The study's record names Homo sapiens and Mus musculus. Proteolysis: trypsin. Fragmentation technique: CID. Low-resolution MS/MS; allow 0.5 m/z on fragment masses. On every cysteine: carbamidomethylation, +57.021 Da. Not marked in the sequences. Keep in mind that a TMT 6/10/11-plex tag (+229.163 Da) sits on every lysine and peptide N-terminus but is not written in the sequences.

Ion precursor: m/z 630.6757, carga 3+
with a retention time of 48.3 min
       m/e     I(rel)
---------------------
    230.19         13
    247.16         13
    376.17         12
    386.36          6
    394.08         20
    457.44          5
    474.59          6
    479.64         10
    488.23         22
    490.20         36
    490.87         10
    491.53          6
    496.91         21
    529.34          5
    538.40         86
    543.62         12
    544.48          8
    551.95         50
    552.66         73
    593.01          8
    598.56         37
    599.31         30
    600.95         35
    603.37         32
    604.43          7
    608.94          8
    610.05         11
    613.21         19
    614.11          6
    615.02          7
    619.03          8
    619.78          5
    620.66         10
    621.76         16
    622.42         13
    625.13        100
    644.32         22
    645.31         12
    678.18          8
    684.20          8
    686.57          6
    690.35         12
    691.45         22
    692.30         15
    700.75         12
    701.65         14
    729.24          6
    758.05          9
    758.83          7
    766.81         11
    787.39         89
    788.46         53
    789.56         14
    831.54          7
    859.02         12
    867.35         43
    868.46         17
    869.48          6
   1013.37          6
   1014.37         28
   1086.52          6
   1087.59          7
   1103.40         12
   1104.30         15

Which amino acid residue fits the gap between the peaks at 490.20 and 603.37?
They sit 113.17 apart, and that matches leucine or isoleucine (L/I) (residue mass 113.08).

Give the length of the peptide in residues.
12 residues.

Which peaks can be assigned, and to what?
* 376.17 = y1
* 490.20 = y2
* 603.37 = y3
* 690.35 = y4
* 787.39 = y5
* 386.36 = b1
* 488.23 = b6++
* 1103.40 = b7
* 552.66 = b7++
* 600.95 = b8++
* 644.32 = b9++
* 758.05 = b11++
* 1086.52 = b7-NH3
* 604.43 = y3 iso1
* 788.46 = y5 iso1

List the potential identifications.
RSPMCNQPSINK
Confidence: confident
Not ruled out: nothing close